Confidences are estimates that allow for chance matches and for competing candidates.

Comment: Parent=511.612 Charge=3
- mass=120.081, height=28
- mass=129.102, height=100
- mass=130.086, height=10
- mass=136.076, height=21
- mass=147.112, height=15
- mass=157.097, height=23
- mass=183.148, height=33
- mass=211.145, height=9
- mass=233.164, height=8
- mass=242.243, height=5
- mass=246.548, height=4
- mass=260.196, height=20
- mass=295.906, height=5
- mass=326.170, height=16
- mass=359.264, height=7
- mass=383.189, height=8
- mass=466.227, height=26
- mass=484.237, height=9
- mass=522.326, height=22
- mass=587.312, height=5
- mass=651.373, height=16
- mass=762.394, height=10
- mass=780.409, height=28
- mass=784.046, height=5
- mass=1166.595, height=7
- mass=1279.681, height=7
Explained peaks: y1 +K at 147.112; y2 +L at 260.196; y3 +V at 359.264; y4 +Y at 522.326; y5 +E at 651.373; y6 +E at 780.409; y10 at 1166.595; y11 +L at 1279.681; b2 +GV at 157.097; y1-NH3 at 130.086; y6-H2O at 762.394; a2 at 129.102; int PL-CO at 183.148; int PL at 211.145; int PLD at 326.170; int PLDG at 383.189; int PLDGT at 484.237; immonium Y at 136.076
Leading candidate: GVPLDGTLEEYVLK (confidence 99%)
Formula: C70H113N15O23; Theoretical neutral mass: 1531.8134 Da; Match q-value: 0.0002; Taxon: Flavobacterium johnsoniae; Measured neutral mass: 1531.814 Da

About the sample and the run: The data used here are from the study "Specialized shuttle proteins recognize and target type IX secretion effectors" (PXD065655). The specimen is from Flavobacterium johnsoniae. Sample details: strain: CJ1827 (streptomycin-resistant derivative of ATCC 17061); material: cell lysate; medium: Casitone Yeast Extract (CYE); extract: anti-GFP co-immunoprecipitation after DSSO cross-linking. Proteins were proteolysed with trypsin. Mass spectrometer used: Q Exactive Plus. Multiply charged fragments may be listed at their singly charged m/z, since the data were charge-deconvoluted.